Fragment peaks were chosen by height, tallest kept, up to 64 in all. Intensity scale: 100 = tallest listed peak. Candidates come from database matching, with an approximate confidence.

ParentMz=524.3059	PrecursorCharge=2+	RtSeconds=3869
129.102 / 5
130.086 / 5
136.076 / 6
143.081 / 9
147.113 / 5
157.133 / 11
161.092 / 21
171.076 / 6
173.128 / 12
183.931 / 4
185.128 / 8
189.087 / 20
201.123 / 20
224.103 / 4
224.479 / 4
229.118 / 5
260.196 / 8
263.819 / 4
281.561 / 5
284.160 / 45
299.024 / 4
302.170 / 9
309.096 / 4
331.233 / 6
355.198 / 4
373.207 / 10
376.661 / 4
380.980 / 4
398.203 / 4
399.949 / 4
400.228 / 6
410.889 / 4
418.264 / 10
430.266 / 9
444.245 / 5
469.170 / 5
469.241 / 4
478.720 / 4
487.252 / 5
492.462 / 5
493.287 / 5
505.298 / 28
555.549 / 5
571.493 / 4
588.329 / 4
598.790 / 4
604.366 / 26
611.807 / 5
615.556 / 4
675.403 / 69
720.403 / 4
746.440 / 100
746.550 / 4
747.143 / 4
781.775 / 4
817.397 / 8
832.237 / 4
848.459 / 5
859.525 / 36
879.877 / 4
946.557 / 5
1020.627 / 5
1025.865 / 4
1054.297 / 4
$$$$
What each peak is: y1 +K at 147.113, y2 +I at 260.196, y3 +A at 331.233, y4 +S at 418.264, y5 +S at 505.298, y6 +V at 604.366, y7 +A at 675.403, y8 +A at 746.440, y9 +L at 859.525, y9 2+ at 430.266, y10 +S at 946.557, b2 +TS at 189.087, b3 +L at 302.170, b4 +A at 373.207, b5 +A at 444.245, y1-H2O at 129.102, y1-NH3 at 130.086, b2-H2O at 171.076, b3-H2O at 284.160, b4-H2O at 355.198, a2 at 161.092, int(AA) at 143.081, int(LA-CO) at 157.133, int(SL-CO) at 173.128, int(LA) at 185.128, int(SL) at 201.123
Best candidate: TSLAAVSSAIK
P(correct): 99%
Mods: none; Calculated mass: 1046.5972 Da; Precursor error: +0.1 ppm; Matched intensity: 74%; Cleavages seen: 10 of 10; From protein: Flavodoxin-like domain-containing protein (CHLRE_16g691800v5, A0A2K3CSH6); Protein positions: 392-402; Measured neutral mass: 1046.597 Da; Residues whose order the peaks leave open: none

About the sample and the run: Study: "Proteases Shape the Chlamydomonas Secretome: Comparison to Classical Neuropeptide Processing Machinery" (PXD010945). The sample analysed here came from Chlamydomonas reinhardtii. Experimental condition: material: soluble secretome of mating gametes; extract: SDS-PAGE gel slice, tryptic digest. Digest: trypsin. For these measurements the instrument was Orbitrap Fusion.